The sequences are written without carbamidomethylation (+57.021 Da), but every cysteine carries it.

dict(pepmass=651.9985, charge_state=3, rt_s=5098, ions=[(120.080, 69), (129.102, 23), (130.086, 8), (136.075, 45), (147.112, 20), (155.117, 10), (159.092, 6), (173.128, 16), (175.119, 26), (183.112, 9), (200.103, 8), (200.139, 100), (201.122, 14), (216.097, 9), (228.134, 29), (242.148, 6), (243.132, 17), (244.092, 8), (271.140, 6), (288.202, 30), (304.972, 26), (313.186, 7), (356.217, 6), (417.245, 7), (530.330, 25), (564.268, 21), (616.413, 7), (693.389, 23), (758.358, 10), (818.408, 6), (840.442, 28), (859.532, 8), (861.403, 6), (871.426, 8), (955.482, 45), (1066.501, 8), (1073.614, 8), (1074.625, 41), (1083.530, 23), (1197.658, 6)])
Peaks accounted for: 175.12 y_1 +R; 288.20 y_2 +L; 417.25 y_3 +E; 530.33 y_4 +L; 693.39 y_5 +Y; 840.44 y_6 +F; 955.48 y_7 +D; 1083.53 y_8 +Q; 201.12 b_2 +LS; 758.36 b_8; 1066.50 y_8-NH3; 818.41 y_14-NH3++; 183.11 b_2-H2O; 173.13 a_2; 200.10 internal AQ; 216.10 internal QD-CO; 242.15 internal LQ; 243.13 internal LE; 244.09 internal QD; 271.14 internal AAQ; 313.19 internal QAL; 356.22 internal LEL; 120.08 imm(F); 136.08 imm(Y)
Ranking:
#1 LSTDAAQALQDFYLELR, probability 0.99
Monoisotopic mass: 1952.9844 Da | Mass error: -5.5 ppm | Explained intensity: 58% | Backbone bonds with an ion: 10 of 16 | From protein: DNA helicase MCM8 (Mcm8, Q9CWV1) | Order taken from the database: L1-S2, T3-A8

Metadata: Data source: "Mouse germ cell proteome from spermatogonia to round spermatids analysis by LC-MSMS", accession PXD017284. Sample: Mus musculus. Sample conditions: material: male germ cells; fraction: fraction 3. The protease here was trypsin. MS/MS on Q Exactive HF, fragmentation by HCD.